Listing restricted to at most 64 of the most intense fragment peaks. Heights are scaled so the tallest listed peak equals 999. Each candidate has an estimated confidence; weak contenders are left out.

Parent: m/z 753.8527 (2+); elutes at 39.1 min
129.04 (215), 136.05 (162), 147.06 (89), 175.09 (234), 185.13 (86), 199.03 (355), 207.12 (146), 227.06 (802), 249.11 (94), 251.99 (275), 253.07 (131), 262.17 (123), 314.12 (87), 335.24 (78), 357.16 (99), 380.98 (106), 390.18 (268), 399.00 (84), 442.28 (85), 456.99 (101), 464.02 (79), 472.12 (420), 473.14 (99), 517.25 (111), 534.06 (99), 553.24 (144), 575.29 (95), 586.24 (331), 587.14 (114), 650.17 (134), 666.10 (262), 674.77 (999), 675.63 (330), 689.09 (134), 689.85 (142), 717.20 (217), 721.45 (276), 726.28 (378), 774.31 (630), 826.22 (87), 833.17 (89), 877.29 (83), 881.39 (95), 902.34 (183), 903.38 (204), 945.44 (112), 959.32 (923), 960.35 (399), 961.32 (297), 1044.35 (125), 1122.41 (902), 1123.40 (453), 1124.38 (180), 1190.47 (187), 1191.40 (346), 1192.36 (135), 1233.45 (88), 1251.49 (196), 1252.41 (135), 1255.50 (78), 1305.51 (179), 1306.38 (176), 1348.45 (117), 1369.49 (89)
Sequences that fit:
#1 ASPEYGQGMNPISR 0.99
Elemental formula: C63H99N19O22S; Calculated mass: 1505.6933 Da; Share of listed intensity explained: 46%; Order not shown by the fragments: A1-S2, P11-I12
Peak identities:
129.04 215 ?
136.05 162 imm. Y
147.06 89 ?
175.09 234 y1
185.13 86 ?
199.03 355 ?
207.12 146 ?
227.06 802 ?
249.11 94 ?
251.99 275 ?
253.07 131 ?
262.17 123 y2
314.12 87 ?
335.24 78 ?
357.16 99 y3-H2O or a4
380.98 106 ?
390.18 268 ?
399.00 84 ?
442.28 85 ?
456.99 101 ?
464.02 79 ?
472.12 420 y4
473.14 99 y4 isotope
517.25 111 ?
534.06 99 ?
553.24 144 ?
575.29 95 ?
586.24 331 y5
587.14 114 ?
650.17 134 ?
666.10 262 ?
674.77 999 y12++
675.63 330 ?
689.09 134 ?
689.85 142 ?
717.20 217 y6
721.45 276 ?
726.28 378 ?
774.31 630 y7
826.22 87 ?
833.17 89 ?
877.29 83 ?
881.39 95 ?
902.34 183 y8
903.38 204 ?
945.44 112 ?
959.32 923 y9
960.35 399 y9 isotope
961.32 297 ?
1044.35 125 ?
1122.41 902 y10
1123.40 453 y10 isotope
1124.38 180 ?
1190.47 187 ?
1191.40 346 ?
1192.36 135 ?
1233.45 88 y11-H2O
1251.49 196 y11
1252.41 135 y11 isotope
1255.50 78 ?
1305.51 179 ?
1306.38 176 ?
1348.45 117 y12
1369.49 89 ?

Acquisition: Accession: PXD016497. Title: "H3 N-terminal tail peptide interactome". Species sampled: Xenopus laevis. Sample conditions: material: egg extract; extract: biotinylated H3.3 N-terminal tail peptide pull-down, streptavidin beads. The protease here was trypsin. Data were collected with HCD fragmentation on Orbitrap Fusion. The fragment scans are low resolution (about ±0.5 m/z).